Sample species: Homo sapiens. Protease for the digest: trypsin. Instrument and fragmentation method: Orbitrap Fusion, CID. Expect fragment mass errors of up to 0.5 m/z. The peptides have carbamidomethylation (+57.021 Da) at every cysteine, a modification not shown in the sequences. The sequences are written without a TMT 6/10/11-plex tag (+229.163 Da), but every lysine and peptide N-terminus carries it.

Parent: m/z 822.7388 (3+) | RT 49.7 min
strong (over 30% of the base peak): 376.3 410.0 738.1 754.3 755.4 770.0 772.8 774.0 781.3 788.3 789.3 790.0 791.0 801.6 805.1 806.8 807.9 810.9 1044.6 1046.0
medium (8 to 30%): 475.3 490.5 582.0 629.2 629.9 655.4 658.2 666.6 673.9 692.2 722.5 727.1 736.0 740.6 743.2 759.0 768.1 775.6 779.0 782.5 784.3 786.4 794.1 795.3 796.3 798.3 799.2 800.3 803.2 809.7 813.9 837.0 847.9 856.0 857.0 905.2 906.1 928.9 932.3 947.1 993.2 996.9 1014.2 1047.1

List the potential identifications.
AMHQAQTMEGCSSPM(ox)VVK
P(correct): 99%
Alternative assignments: nothing close

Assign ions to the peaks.
376.3	y1
410.0	y5^2
475.3	y2
629.2	b9^2
658.2	b10^2
738.1	b11^2
781.3	b12^2
947.1	b15^2
1046.0	b17^2

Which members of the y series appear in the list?
y1, y2 and y5.

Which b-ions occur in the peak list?
b9, b10, b11, b12, b15 and b17.